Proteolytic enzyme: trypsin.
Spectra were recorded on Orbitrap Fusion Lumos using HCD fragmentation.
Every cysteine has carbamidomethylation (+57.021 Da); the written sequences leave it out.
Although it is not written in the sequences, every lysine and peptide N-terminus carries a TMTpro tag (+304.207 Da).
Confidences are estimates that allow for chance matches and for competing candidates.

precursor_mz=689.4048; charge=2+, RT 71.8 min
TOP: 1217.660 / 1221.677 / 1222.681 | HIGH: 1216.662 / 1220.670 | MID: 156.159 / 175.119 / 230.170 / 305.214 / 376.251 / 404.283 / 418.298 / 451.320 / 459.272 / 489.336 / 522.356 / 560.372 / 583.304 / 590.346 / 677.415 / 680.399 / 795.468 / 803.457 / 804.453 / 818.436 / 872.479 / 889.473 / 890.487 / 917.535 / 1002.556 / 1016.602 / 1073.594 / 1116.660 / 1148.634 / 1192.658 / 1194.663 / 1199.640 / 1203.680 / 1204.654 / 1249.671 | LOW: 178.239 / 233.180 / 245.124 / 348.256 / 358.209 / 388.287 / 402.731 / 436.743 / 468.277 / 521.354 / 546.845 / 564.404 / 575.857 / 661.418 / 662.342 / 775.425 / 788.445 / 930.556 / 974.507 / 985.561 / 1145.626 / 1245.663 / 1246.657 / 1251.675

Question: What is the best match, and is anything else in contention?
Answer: ALAEGGSILSR, 99%

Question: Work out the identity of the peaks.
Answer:
ion	m/z
y1	175.119
y2-NH3	245.124
cleaved tag	305.214
a1	348.256
y3-NH3	358.209
b1	376.251
b2	489.336
b3	560.372
precursor-H2O^2+	680.399
b6	803.457
y8	818.436
b7-H2O	872.479
y9	889.473
b7	890.487
b8-H2O	985.561
y10	1002.556
b9	1116.660
b10	1203.680

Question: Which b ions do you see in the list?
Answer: b1, b2, b3, b6, b7, b9 and b10.

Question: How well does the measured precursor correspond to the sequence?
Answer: The theoretical m/z is 689.4047, which gives an error of +0.2 ppm.

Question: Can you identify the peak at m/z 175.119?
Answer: It is y1 at m/z 175.119: the last residue (R), charge 1+.

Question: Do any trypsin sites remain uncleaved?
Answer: None were missed.